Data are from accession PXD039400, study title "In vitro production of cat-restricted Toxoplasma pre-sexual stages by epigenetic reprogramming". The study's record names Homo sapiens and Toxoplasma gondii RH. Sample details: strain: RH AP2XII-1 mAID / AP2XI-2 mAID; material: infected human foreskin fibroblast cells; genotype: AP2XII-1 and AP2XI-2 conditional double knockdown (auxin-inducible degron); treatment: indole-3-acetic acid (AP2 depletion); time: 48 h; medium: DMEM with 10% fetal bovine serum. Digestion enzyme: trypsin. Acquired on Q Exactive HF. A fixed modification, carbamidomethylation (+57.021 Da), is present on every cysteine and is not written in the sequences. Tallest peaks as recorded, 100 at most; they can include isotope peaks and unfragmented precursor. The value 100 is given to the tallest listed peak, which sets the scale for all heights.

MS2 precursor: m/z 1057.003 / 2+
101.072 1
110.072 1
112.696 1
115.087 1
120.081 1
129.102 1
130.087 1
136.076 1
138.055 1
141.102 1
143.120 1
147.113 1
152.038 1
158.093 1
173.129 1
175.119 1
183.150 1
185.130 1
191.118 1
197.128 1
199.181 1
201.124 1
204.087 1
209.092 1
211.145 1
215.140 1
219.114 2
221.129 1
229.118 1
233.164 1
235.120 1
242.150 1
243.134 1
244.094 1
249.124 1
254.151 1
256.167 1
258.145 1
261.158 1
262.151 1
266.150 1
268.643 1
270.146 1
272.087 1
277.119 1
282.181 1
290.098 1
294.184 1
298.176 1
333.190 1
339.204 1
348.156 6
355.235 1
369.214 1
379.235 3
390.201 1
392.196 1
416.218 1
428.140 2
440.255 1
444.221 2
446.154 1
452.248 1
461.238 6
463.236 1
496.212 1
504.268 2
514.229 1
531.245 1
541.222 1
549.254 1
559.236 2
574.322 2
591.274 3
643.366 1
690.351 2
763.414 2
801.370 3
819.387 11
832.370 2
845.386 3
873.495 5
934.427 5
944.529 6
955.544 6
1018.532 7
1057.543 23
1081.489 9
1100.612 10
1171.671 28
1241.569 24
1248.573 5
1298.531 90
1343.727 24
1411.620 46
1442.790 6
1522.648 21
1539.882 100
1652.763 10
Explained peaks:
175.119	y1+ +R
262.151	y2+ +S
333.190	y3+ +A
591.274	y5+ +EE
690.351	y6+ +V
819.387	y7+ +E
934.427	y8+ +D
1081.489	y9+ +F
1298.531	y11+ +GC
1411.620	y12+ +L
1652.763	y14+ +LQ
219.114	b2+ +AF
348.156	b3+ +E
461.238	b4+ +L
574.322	b5+ +L
158.093	y1-NH3+
444.221	y4-H2O+
801.370	y7-H2O+
1522.648	y13-NH3+
191.118	a2+
201.124	int EV-CO
215.140	int EL-CO
229.118	int EV
242.150	int LQ
243.134	int EL
249.124	int FE-CO
277.119	int FE
355.235	int LLQ
390.201	int FEL
101.072	Imm-Q
120.081	Imm-F
Possible peptides:
1. AFELLQLGCFDEVEEASR	secure, 99%
Molecular formula: C92H141N23O32S; Intensity explained: 44%; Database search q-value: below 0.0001; From protein: DNA-directed RNA polymerase subunit (BN1205_104680, V4YU85); Residues: 140-157; Organism: Toxoplasma gondii; Observed mass: 2111.991 Da